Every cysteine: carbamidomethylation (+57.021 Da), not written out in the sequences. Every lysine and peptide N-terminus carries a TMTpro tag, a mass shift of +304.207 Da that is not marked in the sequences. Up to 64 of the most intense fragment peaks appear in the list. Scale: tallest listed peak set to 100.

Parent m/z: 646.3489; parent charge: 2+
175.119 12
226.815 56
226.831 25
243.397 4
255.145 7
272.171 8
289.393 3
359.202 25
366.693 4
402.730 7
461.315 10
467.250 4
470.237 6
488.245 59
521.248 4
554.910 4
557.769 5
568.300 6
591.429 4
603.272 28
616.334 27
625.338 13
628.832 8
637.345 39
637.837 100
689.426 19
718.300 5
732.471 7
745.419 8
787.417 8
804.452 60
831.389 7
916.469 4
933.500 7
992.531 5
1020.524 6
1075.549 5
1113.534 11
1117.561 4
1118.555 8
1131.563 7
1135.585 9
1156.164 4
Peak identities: prec-NH3++ at 637.837, b4 at 804.452, y4 at 488.245, prec-H2O++ at 637.345, y5 at 603.272, y3 at 359.202, b3 at 689.426, y1 at 175.119, b1 at 461.315, y2 at 272.171, b4++ at 402.730, y7 at 831.389, b5 at 933.500, y2-NH3 at 255.145, y4-H2O at 470.237, b6 at 1020.524, a6 at 992.531, y6 at 718.300, b5++ at 467.250, b5-NH3 at 916.469
Proposed peptide: RIDDESPR, high
Modifications: only the fixed ones; Elemental formula: C47[13C]7H91N15[15N]2O19; Mass error: -1.6 ppm; Share of listed intensity explained: 64%; Backbone bonds with an ion: 7 of 7; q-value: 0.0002

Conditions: The sample was sourced from Bdellovibrio bacteriovorus HD100. Experimental condition: strain: HD100 and K-12 MG1655; material: cell pellet; genotype: wild type; medium: Ca/HEPES buffer. Protein digestion was performed with trypsin. Instrument for these spectra: Orbitrap Fusion Lumos.